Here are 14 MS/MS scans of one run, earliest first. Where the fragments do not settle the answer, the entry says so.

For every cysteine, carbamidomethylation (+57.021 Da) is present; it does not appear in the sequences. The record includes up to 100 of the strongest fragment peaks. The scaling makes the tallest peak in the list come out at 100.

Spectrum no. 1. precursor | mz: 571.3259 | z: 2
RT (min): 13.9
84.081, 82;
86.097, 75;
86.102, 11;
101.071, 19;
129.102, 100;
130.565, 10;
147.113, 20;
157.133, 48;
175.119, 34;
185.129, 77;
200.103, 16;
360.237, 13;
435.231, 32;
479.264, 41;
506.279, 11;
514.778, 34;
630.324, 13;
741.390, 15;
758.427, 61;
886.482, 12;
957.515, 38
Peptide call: LAAQNNGIGRK, highly likely, 95%
Chemical formula: C47H84N18O15
Monoisotopic mass: 1140.6364 Da
Intensity explained: 91%
Residues whose order the peaks leave open: N5-I8, G9-R10
Peak assignments: 84.081 = immonium K-NH3, 86.097 = immonium L/I, 101.071 = immonium Q, 129.102 = y1-H2O+, 147.113 = y1+, 157.133 = a2+, 185.129 = b2+, 200.103 = internal-AQ, 360.237 = y3+, 435.231 = y8-NH3++, 479.264 = y9++, 506.279 = y10-NH3++, 514.778 = y10++, 741.390 = y7-NH3+, 758.427 = y7+, 886.482 = y8+, 957.515 = y9+

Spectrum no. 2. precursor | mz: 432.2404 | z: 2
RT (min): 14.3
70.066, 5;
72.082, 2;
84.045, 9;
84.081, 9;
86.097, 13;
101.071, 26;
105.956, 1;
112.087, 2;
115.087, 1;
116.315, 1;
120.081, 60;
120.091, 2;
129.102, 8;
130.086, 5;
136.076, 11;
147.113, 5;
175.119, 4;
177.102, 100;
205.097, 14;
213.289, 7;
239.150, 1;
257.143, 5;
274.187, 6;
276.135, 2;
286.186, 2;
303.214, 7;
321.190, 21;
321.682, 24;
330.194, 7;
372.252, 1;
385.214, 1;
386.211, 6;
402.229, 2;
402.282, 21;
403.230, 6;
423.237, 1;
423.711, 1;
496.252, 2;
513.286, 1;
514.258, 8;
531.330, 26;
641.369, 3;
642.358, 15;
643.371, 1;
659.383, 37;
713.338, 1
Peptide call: GFQEVRK, highly likely, 85%
Chemical formula: C38H62N12O11
Monoisotopic mass: 862.4661 Da
Intensity explained: 82%
Taxon: Dreissena polymorpha
Residues whose order the peaks leave open: G1-F2
Peak assignments: 72.082 = immonium V, 84.045 = immonium E-H2O, 84.081 = immonium K-NH3, 101.071 = immonium Q, 112.087 = immonium R-NH3, 120.081 = immonium F, 129.102 = y1-H2O+, 130.086 = y1-NH3+, 147.113 = y1+, 177.102 = a2+, 205.097 = b2+, 276.135 = internal-FQ, 286.186 = y2-NH3+, 303.214 = y2+, 321.190 = y5-H2O++, 321.682 = y5-NH3++, 330.194 = y5++, 402.282 = y3+, 423.237 = precursor-H2O++, 531.330 = y4+, 641.369 = y5-H2O+, 642.358 = y5-NH3+, 659.383 = y5+

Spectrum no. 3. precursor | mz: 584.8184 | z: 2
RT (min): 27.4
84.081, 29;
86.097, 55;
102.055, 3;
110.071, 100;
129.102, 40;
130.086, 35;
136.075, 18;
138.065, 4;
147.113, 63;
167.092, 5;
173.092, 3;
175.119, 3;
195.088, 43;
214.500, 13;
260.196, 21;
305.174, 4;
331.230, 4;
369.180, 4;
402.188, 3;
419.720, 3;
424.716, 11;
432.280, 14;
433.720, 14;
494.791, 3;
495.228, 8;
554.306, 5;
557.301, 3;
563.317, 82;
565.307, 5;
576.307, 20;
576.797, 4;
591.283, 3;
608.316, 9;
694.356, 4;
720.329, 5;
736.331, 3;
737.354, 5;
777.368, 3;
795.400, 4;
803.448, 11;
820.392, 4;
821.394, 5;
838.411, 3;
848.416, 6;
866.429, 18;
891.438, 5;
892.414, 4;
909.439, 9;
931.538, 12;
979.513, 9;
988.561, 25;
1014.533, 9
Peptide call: YSRTTQTAIK, more likely than not, 70%
Peak assignments: 84.081 = immonium K-NH3, 86.097 = immonium L/I, 129.102 = y1-H2O+, 130.086 = y1-NH3+, 136.075 = immonium Y, 147.113 = y1+, 260.196 = y2+, 331.230 = y3+, 369.180 = b6++, 432.280 = y4+, 576.307 = precursor-NH3++, 591.283 = b5-H2O+, 720.329 = b6-NH3+, 737.354 = b6+, 820.392 = b7-H2O+, 838.411 = b7+, 891.438 = b8-H2O+, 892.414 = b8-NH3+, 909.439 = b8+

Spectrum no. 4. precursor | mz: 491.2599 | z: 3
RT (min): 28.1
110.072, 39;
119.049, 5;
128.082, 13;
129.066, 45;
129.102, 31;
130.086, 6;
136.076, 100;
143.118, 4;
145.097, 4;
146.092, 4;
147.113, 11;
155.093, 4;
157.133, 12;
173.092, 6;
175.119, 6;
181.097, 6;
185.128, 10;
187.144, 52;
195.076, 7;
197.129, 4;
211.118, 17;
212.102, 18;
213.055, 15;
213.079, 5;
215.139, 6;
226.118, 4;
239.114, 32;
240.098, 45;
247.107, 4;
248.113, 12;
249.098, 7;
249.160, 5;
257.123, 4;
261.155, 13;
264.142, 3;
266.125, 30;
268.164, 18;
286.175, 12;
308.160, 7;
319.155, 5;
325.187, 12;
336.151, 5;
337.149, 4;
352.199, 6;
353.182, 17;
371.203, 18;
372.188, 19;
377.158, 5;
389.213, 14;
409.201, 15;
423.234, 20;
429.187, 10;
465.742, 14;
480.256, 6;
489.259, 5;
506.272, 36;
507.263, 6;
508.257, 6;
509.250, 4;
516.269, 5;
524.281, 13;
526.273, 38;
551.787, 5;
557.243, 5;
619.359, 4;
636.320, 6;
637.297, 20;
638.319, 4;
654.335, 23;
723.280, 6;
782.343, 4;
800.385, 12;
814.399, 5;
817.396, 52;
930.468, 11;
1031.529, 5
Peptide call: unassigned

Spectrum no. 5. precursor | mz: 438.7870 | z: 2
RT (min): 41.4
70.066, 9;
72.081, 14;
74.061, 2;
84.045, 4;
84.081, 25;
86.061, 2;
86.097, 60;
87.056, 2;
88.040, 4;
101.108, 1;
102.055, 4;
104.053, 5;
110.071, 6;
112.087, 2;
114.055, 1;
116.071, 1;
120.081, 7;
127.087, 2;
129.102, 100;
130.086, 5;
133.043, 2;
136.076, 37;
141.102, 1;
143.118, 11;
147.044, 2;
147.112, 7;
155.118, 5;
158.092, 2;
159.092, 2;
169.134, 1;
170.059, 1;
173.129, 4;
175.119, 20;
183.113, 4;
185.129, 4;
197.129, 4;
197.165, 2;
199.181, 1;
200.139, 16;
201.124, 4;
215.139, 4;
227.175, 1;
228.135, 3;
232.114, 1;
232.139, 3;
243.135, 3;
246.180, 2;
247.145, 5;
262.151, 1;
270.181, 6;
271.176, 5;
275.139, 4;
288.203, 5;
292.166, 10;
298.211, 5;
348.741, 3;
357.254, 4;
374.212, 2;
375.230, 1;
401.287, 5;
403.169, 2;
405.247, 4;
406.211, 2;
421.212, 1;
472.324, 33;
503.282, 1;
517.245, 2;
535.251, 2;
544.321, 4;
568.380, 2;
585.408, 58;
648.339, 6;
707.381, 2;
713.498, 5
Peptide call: YKIALIR, highly likely, 95%
Chemical formula: C42H73N11O9
Monoisotopic mass: 875.5593 Da
Intensity explained: 51%
Taxon: Dreissena polymorpha
Residues whose order the peaks leave open: none
Peak assignments: 84.081 = immonium K-NH3, 86.097 = immonium L/I, 101.108 = immonium K, 112.087 = immonium R-NH3, 136.076 = immonium Y, 158.092 = y1-NH3+, 175.119 = y1+, 185.129 = internal-IA, 199.181 = internal-LI-CO, 227.175 = internal-LI, 271.176 = y2-NH3+, 275.139 = b2-NH3+, 288.203 = y2+, 292.166 = b2+, 298.211 = internal-IAL, 348.741 = y6-NH3++, 357.254 = y6++, 401.287 = y3+, 405.247 = b3+, 472.324 = y4+, 568.380 = y5-NH3+, 585.408 = y5+, 713.498 = y6+

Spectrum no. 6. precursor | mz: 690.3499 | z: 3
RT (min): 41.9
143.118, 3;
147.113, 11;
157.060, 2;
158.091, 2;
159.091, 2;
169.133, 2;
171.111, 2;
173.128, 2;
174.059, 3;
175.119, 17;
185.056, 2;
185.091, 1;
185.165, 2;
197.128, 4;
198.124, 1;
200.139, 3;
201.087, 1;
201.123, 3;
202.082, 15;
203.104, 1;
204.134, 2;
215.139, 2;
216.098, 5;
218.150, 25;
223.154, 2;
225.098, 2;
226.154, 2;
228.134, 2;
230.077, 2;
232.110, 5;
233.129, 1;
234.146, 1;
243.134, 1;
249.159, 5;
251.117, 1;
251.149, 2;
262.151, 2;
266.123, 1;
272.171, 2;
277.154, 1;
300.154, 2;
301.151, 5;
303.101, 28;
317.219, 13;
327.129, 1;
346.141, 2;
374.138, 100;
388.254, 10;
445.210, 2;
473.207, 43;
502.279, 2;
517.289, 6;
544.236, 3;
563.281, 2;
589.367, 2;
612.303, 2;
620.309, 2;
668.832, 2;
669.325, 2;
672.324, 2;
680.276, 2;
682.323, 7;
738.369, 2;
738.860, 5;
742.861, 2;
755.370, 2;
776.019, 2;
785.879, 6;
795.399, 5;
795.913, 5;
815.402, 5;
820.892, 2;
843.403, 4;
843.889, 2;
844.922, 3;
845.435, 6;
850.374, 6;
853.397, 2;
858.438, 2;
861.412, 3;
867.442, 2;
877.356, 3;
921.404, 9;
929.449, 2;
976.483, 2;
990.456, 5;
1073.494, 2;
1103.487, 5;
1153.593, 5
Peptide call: none found

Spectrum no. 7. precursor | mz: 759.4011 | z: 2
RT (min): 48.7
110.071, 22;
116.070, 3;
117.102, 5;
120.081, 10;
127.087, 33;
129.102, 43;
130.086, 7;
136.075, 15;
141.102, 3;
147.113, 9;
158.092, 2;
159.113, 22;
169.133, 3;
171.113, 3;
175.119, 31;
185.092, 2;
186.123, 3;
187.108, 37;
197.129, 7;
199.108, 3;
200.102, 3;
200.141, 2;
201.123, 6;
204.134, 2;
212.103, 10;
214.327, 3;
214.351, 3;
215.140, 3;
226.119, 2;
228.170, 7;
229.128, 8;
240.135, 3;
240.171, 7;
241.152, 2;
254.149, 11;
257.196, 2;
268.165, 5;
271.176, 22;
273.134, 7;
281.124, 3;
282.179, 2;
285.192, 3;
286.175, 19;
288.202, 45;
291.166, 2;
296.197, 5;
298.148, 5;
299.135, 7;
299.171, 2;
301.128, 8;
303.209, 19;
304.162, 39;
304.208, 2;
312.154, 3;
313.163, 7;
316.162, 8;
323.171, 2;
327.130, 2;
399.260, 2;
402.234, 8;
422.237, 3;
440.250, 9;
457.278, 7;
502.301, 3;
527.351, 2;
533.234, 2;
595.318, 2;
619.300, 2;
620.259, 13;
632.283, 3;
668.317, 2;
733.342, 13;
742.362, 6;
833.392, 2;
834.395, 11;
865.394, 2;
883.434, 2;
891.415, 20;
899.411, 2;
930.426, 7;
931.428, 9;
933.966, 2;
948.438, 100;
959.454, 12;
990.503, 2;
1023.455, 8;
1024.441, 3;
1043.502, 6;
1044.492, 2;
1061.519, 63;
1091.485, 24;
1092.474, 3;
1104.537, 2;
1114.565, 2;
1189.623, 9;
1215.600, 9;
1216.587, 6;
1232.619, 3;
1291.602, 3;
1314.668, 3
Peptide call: no confident match

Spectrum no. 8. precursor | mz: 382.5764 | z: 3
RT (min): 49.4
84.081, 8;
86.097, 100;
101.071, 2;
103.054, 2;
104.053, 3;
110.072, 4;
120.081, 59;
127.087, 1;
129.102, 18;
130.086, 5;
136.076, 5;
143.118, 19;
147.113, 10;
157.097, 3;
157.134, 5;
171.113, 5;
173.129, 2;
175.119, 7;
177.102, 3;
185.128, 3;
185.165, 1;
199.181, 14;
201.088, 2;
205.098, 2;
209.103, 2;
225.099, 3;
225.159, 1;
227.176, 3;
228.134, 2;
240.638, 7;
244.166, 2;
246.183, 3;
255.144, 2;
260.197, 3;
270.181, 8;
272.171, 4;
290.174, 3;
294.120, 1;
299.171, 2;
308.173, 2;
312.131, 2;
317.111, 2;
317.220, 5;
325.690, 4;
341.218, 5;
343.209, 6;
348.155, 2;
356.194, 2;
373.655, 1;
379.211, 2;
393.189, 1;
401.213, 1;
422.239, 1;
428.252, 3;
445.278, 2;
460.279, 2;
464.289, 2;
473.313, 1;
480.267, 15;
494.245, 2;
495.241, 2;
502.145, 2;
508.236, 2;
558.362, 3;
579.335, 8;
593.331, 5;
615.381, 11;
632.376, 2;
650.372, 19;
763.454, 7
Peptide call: no reliable match

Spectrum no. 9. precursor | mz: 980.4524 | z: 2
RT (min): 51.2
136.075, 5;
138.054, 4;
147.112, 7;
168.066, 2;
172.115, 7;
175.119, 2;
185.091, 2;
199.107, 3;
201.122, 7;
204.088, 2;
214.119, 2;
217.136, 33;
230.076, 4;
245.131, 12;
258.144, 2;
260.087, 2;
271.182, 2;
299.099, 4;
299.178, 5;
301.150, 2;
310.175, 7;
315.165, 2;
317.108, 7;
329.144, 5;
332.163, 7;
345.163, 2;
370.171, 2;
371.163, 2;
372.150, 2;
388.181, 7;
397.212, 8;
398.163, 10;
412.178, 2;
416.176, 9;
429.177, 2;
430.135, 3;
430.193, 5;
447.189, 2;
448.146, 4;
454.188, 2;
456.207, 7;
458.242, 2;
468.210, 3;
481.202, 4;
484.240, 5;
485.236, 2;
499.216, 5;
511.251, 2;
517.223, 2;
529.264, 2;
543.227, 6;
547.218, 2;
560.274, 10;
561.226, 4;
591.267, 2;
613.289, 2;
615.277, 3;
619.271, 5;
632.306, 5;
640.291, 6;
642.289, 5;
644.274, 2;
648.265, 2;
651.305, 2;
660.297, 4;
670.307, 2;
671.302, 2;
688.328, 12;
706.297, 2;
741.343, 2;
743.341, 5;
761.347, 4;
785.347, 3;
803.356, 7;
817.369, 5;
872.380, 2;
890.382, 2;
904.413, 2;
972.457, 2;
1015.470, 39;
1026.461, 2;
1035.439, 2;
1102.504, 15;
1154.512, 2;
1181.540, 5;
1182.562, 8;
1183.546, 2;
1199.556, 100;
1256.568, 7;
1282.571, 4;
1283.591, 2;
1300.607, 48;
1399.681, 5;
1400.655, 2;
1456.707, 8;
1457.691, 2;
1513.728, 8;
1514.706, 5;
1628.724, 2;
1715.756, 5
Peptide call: not identified

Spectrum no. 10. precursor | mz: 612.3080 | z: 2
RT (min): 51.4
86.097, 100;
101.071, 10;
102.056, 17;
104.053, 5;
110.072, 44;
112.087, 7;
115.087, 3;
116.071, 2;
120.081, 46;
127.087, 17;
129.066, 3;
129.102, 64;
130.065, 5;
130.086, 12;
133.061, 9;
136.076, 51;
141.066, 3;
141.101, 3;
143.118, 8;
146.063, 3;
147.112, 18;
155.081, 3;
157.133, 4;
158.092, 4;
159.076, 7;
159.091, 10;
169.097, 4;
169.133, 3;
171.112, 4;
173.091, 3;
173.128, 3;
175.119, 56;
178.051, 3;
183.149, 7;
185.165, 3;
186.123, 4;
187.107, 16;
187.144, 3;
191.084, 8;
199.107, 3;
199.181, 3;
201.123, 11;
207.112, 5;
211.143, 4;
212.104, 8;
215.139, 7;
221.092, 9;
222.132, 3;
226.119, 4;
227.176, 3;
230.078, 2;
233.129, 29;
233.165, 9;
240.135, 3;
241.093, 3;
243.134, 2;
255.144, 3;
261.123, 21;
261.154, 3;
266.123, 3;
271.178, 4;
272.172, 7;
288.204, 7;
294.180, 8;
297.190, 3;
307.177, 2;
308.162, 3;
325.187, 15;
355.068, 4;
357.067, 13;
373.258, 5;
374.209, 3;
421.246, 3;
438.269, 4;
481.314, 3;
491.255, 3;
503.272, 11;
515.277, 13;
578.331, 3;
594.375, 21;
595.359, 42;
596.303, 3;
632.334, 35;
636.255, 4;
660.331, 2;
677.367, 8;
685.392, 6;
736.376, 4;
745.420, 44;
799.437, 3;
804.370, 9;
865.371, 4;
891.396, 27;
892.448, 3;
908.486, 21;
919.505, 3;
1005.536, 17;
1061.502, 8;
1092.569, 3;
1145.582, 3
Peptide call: MSPYLGSDVVR, highly likely, 95%
Chemical formula: C53H86N14O17S
Monoisotopic mass: 1222.6016 Da
Intensity explained: 34%
Taxon: Dreissena polymorpha
Residues whose order the peaks leave open: G6-D8
Peak assignments: 86.097 = immonium L/I, 104.053 = immonium M, 112.087 = immonium R-NH3, 136.076 = immonium Y, 158.092 = y1-NH3+, 175.119 = y1+, 191.084 = a2+, 308.162 = y6-NH3++, 373.258 = y3+, 374.209 = internal-PYL, 503.272 = y9++, 632.334 = y6+, 745.420 = y7+, 908.486 = y8+, 1005.536 = y9+, 1092.569 = y10+

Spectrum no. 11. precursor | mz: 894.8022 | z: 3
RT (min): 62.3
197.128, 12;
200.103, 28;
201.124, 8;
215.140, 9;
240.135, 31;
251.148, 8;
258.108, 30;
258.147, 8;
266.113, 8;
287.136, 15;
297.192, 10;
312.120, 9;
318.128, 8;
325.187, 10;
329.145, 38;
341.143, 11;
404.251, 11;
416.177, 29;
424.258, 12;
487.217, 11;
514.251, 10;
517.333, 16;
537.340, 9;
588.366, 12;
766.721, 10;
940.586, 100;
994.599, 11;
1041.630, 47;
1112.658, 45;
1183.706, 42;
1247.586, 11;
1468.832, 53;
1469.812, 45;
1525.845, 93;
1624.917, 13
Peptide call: unknown

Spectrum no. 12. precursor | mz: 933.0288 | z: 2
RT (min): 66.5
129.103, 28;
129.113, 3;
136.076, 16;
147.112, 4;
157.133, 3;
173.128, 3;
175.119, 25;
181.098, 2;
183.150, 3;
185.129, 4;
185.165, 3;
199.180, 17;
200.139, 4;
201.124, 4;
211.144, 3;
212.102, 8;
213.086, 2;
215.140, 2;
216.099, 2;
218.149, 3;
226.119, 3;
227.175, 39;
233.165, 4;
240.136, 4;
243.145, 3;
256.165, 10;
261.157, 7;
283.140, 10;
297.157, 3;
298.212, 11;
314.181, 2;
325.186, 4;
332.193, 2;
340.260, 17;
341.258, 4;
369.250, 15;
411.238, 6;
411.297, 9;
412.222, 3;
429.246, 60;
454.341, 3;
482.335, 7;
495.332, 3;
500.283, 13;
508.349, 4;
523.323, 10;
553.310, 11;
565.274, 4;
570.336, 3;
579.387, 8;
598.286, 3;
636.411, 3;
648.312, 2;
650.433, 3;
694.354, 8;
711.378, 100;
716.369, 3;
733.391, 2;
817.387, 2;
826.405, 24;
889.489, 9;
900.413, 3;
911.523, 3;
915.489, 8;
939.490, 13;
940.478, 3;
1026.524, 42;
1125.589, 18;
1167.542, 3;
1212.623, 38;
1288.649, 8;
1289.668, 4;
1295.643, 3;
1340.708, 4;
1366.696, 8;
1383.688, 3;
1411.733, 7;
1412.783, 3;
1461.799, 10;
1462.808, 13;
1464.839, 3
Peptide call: no peptide assigned

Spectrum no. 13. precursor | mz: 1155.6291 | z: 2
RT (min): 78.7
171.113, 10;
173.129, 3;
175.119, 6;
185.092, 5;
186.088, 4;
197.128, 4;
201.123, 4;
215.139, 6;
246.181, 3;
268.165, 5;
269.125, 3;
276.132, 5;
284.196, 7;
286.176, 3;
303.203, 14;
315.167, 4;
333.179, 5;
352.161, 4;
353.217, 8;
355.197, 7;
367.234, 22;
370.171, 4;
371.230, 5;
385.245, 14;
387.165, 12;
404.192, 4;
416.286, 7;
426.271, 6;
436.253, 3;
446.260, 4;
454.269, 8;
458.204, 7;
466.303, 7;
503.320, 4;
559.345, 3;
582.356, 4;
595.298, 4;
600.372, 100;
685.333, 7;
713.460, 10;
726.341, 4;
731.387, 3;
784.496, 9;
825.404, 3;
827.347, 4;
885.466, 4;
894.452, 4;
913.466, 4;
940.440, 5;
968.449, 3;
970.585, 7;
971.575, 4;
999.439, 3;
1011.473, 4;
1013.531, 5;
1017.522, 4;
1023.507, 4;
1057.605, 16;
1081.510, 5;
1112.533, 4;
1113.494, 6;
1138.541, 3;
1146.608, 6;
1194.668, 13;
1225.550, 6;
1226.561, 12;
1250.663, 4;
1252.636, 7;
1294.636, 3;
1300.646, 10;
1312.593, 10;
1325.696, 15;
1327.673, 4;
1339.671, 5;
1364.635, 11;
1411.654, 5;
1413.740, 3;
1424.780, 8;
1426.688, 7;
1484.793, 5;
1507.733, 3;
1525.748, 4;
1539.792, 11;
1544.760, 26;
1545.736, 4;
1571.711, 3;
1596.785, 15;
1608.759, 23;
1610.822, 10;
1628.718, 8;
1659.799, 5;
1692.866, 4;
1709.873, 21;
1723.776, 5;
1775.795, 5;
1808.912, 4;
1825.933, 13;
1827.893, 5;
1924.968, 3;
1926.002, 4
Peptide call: no confident match

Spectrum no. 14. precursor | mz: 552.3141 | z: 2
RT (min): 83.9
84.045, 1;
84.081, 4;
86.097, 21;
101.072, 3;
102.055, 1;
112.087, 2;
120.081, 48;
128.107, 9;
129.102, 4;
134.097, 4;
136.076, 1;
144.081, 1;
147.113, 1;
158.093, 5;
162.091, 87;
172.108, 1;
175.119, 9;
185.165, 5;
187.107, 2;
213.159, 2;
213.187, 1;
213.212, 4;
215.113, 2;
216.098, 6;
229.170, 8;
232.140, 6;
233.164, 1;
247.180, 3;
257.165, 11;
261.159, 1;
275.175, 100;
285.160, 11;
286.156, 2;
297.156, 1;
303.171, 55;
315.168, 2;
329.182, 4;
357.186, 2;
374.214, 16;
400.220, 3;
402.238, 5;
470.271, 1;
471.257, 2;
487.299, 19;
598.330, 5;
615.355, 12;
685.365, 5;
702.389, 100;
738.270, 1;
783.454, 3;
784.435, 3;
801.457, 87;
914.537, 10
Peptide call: not identified

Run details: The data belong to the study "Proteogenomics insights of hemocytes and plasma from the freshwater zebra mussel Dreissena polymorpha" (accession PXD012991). organism=Dreissena polymorpha. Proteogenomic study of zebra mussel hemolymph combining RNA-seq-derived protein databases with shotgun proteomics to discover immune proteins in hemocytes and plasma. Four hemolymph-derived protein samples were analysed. Protease: trypsin. The mass spectrometer was Q Exactive.